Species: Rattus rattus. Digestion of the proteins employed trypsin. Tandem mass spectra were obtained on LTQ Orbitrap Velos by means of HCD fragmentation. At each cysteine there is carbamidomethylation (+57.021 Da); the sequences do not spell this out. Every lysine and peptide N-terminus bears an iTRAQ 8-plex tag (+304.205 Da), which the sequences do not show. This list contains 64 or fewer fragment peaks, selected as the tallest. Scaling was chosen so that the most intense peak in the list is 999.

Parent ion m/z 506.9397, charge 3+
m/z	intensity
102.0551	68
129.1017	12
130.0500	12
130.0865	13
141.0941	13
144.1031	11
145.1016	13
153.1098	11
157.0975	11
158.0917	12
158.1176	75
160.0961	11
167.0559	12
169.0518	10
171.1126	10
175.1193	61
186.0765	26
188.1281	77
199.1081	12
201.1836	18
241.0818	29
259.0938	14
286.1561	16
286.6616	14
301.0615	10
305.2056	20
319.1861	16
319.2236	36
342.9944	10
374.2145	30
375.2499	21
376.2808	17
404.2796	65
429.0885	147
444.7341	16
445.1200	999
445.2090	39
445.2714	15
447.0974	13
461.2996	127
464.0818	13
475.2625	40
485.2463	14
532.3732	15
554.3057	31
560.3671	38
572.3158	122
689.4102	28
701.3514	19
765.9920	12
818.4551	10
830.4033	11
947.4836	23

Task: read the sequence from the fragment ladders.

Converting the precursor at m/z 506.9397 (3+) to neutral mass gives 1517.797 Da.

y series, C-terminal end first, starting from the mass of water plus a proton (19.018):
y1 175.1193: +156.1015 = R
y3 374.2145: +199.0952 = perhaps A + Q (order unknown)
y4 475.2625: +101.0480 = T
y5 572.3158: +97.0533 = P
y6 701.3514: +129.0356 = E
y7 830.4033: +129.0519 = E
Gap from the last y ion to MH+: 688.40 = unidentified residues

Beginning at a proton (1.007), read the b ions from the N-terminus:
b1 404.2796: +403.2723 = V with the terminal +304.21
b2 461.2996: +57.0200 = G
b3 560.3671: +99.0675 = V
b4 689.4102: +129.0431 = E
b5 818.4551: +129.0449 = E
b6 947.4836: +129.0285 = E

Partial sequence: VGVEEEPT[gap 199.0952]R.

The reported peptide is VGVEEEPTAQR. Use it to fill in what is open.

199.0952: AQ, 199.096 by calculation
Calculated mass 1517.799 Da; observed 1517.797 Da.

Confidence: very high, 99%
Matched peaks: immonium E = 102.0551, y1-NH3 = 158.0917, y1 = 175.1193, y2-NH3 = 286.1561, y5++ = 286.6616, y3 = 374.2145, a1 = 376.2808, b1 = 404.2796, b2 = 461.2996, y4 = 475.2625, a3 = 532.3732, y5-H2O = 554.3057, b3 = 560.3671, y5 = 572.3158, b4 = 689.4102, y6 = 701.3514, b5 = 818.4551, y7 = 830.4033, b6 = 947.4836